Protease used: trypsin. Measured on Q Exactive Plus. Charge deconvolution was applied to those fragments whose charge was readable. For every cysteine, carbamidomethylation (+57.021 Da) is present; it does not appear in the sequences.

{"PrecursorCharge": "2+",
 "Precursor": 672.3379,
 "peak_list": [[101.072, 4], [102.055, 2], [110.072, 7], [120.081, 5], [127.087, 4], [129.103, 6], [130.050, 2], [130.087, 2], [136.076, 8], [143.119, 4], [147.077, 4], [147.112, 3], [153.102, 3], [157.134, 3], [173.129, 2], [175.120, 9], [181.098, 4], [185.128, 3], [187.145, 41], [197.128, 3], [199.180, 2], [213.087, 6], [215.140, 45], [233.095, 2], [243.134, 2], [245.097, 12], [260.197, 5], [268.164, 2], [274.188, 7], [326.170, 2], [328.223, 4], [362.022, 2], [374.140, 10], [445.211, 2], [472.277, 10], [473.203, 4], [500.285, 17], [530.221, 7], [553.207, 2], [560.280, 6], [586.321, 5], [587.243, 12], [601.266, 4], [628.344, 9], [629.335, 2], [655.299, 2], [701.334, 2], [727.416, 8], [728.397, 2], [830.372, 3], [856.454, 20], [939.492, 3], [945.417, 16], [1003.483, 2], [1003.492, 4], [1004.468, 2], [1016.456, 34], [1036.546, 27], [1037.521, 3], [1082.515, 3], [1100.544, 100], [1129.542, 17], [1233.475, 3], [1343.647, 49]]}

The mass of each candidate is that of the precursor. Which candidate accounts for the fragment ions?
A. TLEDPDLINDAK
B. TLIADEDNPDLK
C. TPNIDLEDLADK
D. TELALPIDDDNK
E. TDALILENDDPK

B, sequence TLIADEDNPDLK. Compare the matched b and y ions: 3 for A, 9 for B, 2 for C, 1 for D and 2 for E.

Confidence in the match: near certain
Identified fragments:
ion	m/z
immonium E	102.06
y1-H2O	129.10
y1-NH3	130.09
y1	147.11
a2	187.15
b2-H2O	197.13
b2	215.14
y2	260.20
PDL internal	326.17
b3	328.22
y4	472.28
y5	586.32
y8	945.42
y9	1016.46
y10	1129.54